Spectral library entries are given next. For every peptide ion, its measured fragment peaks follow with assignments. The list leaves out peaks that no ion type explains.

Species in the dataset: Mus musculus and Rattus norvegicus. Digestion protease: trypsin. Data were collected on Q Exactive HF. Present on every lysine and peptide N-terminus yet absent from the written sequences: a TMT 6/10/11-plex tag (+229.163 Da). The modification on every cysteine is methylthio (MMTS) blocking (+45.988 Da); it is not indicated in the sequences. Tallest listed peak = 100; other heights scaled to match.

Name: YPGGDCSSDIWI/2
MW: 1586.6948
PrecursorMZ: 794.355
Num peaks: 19
136.075 2 Imm-Y
155.081 2 PG internal
159.091 100 Imm-W
212.101 2 PGG internal
230.075 2 GGD internal
230.169 63 tag ion
300.169 3 y2-H2O
318.179 17 y2
327.128 12 PGGD internal
365.236 18 a1
393.231 45 b1
547.305 3 b3
604.326 6 b4
719.351 26 b5
868.348 8 b6
1042.411 3 b8
1157.438 90 b9
1242.530 3 a10
1270.526 22 b10
Confidence in the match: probable